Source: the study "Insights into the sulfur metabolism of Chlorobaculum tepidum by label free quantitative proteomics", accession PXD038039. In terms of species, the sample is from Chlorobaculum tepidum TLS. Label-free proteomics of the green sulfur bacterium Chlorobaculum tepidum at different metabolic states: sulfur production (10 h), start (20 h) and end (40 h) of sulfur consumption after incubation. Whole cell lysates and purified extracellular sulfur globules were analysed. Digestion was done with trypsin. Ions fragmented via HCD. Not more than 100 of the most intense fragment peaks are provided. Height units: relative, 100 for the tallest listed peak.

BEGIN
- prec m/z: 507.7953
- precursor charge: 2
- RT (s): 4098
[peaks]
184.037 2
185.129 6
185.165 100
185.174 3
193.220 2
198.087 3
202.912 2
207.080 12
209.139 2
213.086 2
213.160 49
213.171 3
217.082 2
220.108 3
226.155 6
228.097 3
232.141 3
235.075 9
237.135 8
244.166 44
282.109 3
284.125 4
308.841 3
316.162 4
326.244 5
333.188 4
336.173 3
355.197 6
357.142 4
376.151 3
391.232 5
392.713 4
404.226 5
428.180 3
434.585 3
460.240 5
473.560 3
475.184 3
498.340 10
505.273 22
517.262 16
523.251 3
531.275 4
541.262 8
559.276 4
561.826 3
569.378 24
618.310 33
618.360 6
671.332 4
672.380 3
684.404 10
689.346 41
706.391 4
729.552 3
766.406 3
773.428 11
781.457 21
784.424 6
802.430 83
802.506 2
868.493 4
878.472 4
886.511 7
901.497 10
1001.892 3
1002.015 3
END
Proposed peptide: LVLATGSEPK
Estimated confidence: 0.99
Could also be: none close
Molecular formula: C45H79N11O15
Monoisotopic mass: 1013.5757 Da
Precursor error: +0.3 ppm
Intensity explained: 61%
Bonds covered: 7 of 9
Measured neutral mass: 1013.576 Da
Order not fixed by the main ion series: S7-E8, P9-K10
Peaks accounted for: 185.129 -> internal-LA; 185.165 -> a2; 213.160 -> b2; 217.082 -> internal-SE; 226.155 -> y2-H2O; 244.166 -> y2; 326.244 -> b3; 336.173 -> y7-H2O++; 355.197 -> y3-H2O; 392.713 -> y8-H2O++; 460.240 -> y4; 517.262 -> y5; 618.310 -> y6; 671.332 -> y7-H2O; 689.346 -> y7; 784.424 -> y8-H2O; 802.430 -> y8; 901.497 -> y9
Likely interfering peptide: M[+15.9949]SPDAPIIR (2+), giving 235.075 -> b2; 498.340 -> y4; 569.378 -> y5; 684.404 -> y6; 781.457 -> y7; 868.493 -> y8